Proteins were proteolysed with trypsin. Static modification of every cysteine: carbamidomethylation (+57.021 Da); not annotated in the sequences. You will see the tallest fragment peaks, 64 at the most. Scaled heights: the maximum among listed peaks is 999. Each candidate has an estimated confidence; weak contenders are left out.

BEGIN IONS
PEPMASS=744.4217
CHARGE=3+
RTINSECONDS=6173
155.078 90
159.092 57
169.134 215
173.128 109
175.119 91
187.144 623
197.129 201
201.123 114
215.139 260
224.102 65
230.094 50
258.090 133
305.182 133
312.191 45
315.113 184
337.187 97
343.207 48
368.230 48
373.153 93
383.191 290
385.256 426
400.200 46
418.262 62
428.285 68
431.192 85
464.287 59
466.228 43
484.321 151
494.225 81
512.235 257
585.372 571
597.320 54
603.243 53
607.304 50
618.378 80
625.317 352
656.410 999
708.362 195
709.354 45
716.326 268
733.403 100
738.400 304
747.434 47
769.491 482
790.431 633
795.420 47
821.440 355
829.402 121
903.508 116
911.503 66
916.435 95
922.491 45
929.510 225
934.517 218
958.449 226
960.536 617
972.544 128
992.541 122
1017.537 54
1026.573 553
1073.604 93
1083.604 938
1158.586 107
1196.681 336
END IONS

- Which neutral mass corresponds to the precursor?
  With 1.00728 as the proton mass, (m/z − 1.00728) × 3 = 2230.243 Da.

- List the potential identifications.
  TIPVPGIDEIIGPCIATVPLR (confidence 99%)

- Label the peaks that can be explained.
  internal-TV-CO: 173.13
y1: 175.12
a2: 187.14
b2-H2O: 197.13
internal-TV: 201.12
b2: 215.14
internal-PC-CO: 230.09
internal-PC: 258.09
b3: 312.19
internal-GPC: 315.11
y3-NH3: 368.23
internal-PGID: 383.19
y3: 385.26
internal-PVPGI: 464.29
y4: 484.32
internal-PGIDE: 512.24
y5: 585.37
internal-PGIDEI: 625.32
y6: 656.41
y7: 769.49
y8-H2O: 911.50
b9: 922.49
y18++: 960.54
y9: 1026.57
y10: 1083.60
y11: 1196.68

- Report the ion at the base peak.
  Identity of m/z 656.410: y6 - the last 6 residues (ATVPLR), charge 1+.

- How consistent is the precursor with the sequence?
  Error in ppm: +1.7 (calculated m/z 744.4205).

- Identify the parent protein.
  Carrier domain-containing protein (SMACR_07745, A0A8S8ZP87), residues 909 to 929.